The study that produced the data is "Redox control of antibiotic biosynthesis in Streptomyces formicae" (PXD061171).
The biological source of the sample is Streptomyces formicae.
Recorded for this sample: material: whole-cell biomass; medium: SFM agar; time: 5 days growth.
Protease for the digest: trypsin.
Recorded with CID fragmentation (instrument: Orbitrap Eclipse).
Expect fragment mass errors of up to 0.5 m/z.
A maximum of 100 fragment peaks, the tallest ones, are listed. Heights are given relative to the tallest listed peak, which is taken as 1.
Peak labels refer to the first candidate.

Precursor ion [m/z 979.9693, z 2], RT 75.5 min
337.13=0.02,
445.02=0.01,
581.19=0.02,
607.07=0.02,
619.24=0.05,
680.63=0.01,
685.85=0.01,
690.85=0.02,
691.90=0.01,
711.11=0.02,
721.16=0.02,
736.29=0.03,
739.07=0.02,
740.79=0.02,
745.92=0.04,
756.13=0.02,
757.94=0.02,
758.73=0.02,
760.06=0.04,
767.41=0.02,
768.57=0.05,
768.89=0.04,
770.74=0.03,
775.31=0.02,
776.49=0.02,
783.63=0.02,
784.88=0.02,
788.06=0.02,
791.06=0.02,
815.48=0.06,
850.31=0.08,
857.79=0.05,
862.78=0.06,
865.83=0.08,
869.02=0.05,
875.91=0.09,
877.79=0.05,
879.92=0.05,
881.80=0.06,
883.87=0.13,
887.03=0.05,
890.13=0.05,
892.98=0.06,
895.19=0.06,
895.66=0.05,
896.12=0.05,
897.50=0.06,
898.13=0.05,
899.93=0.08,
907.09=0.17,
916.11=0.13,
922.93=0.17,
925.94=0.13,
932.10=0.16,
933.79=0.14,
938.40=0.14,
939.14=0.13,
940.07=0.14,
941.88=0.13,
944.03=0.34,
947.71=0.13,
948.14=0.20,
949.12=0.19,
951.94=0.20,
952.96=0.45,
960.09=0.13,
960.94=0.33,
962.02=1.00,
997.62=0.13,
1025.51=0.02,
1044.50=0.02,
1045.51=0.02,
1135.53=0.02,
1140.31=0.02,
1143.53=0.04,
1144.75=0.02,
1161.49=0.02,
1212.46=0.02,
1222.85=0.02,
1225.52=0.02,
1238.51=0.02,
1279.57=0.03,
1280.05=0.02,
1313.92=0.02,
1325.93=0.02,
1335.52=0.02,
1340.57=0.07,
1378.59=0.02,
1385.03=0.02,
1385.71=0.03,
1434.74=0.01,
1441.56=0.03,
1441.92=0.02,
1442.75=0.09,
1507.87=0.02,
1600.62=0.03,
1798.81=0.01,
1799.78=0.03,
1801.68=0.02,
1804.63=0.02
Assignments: y5 = 619.24 | y11 = 1279.57 | y12 +V = 1378.59 | b4 = 767.41 | b8 = 1225.52 | b9 +D = 1340.57 | b11 +ME = 1600.62 | a6 = 997.62
Ranked matches:
1. (+304.21)-FEVSEEEADMELAR 90%
Mods: a TMTpro tag on the N-terminus | Molecular formula: C77[13C]7H132N18[15N]2O31S | Error: -1.2 ppm | Backbone bonds with an ion: 6 of 13 | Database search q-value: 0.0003 | Order not fixed by the main ion series: F1-E2, E5-A8, M10-E11, L12-R14